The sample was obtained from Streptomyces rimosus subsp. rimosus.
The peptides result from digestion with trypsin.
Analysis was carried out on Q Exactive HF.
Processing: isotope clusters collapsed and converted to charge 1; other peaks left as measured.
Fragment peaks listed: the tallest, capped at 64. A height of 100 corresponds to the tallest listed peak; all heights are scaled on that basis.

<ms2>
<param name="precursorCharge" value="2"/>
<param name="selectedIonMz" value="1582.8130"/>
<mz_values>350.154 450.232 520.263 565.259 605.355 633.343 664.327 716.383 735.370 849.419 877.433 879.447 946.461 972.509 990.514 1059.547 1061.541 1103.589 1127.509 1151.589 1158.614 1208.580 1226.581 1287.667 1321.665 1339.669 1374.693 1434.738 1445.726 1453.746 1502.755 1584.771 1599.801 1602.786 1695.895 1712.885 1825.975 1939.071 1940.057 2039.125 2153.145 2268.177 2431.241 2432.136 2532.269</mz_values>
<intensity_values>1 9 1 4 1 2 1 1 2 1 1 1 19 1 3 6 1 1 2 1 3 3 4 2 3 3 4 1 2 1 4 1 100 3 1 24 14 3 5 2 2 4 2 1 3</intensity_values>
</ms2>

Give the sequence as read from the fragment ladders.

A precursor at m/z 1582.8130 with charge 2+ means a neutral mass of 3163.611 Da.

From a start of water plus a proton (19.018), the y ions read from the C-terminal end:
y 450.232: +431.214 = residues not identified by this step
y 565.259: +115.027 = D
y 664.327: +99.068 = V
y 735.370: +71.043 = A
y 849.419: +114.049 = N
y 946.461: +97.042 = P
y 1059.547: +113.086 = L/I
y 1158.614: +99.067 = V
y 1287.667: +129.053 = E
y 1374.693: +87.026 = S
y 1445.726: +71.033 = A
y 1502.755: +57.029 = G
y 1599.801: +97.046 = P
y 1712.885: +113.084 = L/I
y 1825.975: +113.090 = L/I
y 1939.071: +113.096 = L/I
y 2268.177: +329.106 = residues not identified by this step
y 2431.241: +163.064 = Y
From the final y ion to the whole peptide (MH+): 733.38 = residues not identified by this step

b series (read from the N-terminus; start 1.007, a proton):
b 350.154: +349.147 = perhaps W + Y (order unknown)
b 520.263: +170.109 = perhaps A + V, or G + L/I (order unknown)
b 633.343: +113.080 = L/I
b 1127.509: +494.166 = residues not identified by this step
b 1226.581: +99.072 = V
b 1339.669: +113.088 = L/I

Between the cleavages of b 633.343 and y 2431.241, by the precursor mass: 101.04 = T
Between the cleavages of b 1127.509 and y 2268.177, by the precursor mass: 230.06 = tentatively D + D

Reading, N- to C-terminus: (349.147 Da)(170.109 Da)LTY(230.06 Da)VLLLPGASEVLPNAVD(431.214 Da) (unresolved stretches are given as masses). Any L could be I.

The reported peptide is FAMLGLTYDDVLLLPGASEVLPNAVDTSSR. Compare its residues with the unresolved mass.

349.147 Da is FAM, whose residues add up to 349.146.
170.109 Da is LG, whose residues add up to 170.106.
230.06 Da is DD, whose residues add up to 230.054.
431.214 Da is TSSR, whose residues add up to 431.213.
Whole peptide: calculated 3163.611 Da, measured 3163.611.

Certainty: 99%
Annotation: 450.232 y4, 565.259 y5 +D, 664.327 y6 +V, 735.370 y7 +A, 849.419 y8 +N, 946.461 y9 +P, 1059.547 y10 +L, 1158.614 y11 +V, 1287.667 y12 +E, 1374.693 y13 +S, 1445.726 y14 +A, 1502.755 y15 +G, 1599.801 y16 +P, 1712.885 y17 +L, 1825.975 y18 +L, 1939.071 y19 +L, 2153.145 y21 +DV, 2268.177 y22 +D, 2431.241 y23 +Y, 2532.269 y24 +T, 350.154 b3 +FAM, 520.263 b5 +LG, 633.343 b6 +L, 1127.509 b10, 1226.581 b11 +V, 1339.669 b12 +L, 716.383 b7-H2O, 879.447 b8-H2O, 1208.580 b11-H2O, 1321.665 b12-H2O, 1434.738 b13-H2O